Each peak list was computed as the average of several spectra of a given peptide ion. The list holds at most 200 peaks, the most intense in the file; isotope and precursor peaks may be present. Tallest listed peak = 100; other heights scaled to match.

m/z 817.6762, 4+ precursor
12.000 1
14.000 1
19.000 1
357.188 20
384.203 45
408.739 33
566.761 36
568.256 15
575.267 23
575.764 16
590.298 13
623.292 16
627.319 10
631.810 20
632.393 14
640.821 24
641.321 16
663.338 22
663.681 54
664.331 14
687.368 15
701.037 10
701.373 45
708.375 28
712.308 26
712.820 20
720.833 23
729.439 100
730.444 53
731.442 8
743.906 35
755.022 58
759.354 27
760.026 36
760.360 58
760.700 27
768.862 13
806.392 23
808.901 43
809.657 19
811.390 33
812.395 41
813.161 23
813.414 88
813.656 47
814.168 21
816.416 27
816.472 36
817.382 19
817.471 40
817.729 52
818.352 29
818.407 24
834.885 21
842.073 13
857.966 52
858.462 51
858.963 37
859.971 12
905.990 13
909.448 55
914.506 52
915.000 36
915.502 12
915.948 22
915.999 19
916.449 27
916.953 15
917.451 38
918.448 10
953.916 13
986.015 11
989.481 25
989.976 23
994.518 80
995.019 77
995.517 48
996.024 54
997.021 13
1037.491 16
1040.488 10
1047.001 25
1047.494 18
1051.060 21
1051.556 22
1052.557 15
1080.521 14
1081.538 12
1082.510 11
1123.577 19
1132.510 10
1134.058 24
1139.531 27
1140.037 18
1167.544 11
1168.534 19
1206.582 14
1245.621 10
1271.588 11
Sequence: VFHPNINSNGSIC[+57.0215]LDILKDQWSPALTISK
Probability: 0.99
PTMs: carbamidomethylation on C13
Molecular formula: C146H231N39O44S
Theoretical neutral mass: 3266.6758 Da
Backbone bonds with an ion: 15 of 28
Peak labels:
| m/z | ion |
|---|---|
| 384.203 | b3 |
| 408.739 | y8(2+) |
| 575.267 | b11-H2O(2+) |
| 575.764 | b11-H2O(2+)+i |
| 631.810 | b12-H2O(2+) |
| 632.393 | y6 |
| 640.821 | b12(2+) |
| 641.321 | b12(2+)+i |
| 663.338 | y17(3+) |
| 687.368 | y12(2+) |
| 701.037 | y18(3+) |
| 708.375 | b6 |
| 712.308 | b13-NH3(2+) |
| 712.820 | b13-NH3(2+)+i |
| 720.833 | b13(2+) |
| 729.439 | y7 |
| 730.444 | y7+i |
| 731.442 | y7+2i |
| 743.906 | y13(2+) |
| 768.862 | b14-NH3(2+) |
| 813.161 | prec-H2O(4+) |
| 813.414 | prec-NH3(4+) |
| 813.656 | prec-NH3(4+)+i |
| 834.885 | b15(2+) |
| 857.966 | y15(2+) |
| 858.462 | y15(2+)+i |
| 858.963 | y15(2+)+2i |
| 905.990 | y16-NH3(2+) |
| 909.448 | b8 |
| 914.506 | y16(2+) |
| 915.000 | y16(2+)+i |
| 915.502 | y16(2+)+2i |
| 915.999 | y16(2+)+3i |
| 986.015 | y17-NH3(2+) |
| 994.518 | y17(2+) |
| 995.019 | y17(2+)+i |
| 995.517 | y17(2+)+2i |
| 996.024 | y17(2+)+3i |
| 1051.060 | y18(2+) |
| 1051.556 | y18(2+)+i |
| 1080.521 | b10 |
| 1081.538 | b10+i |
| 1167.544 | b11 |
| 1245.621 | y11 |

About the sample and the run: The material is from Zea mays. Note that fragmentation was by CID.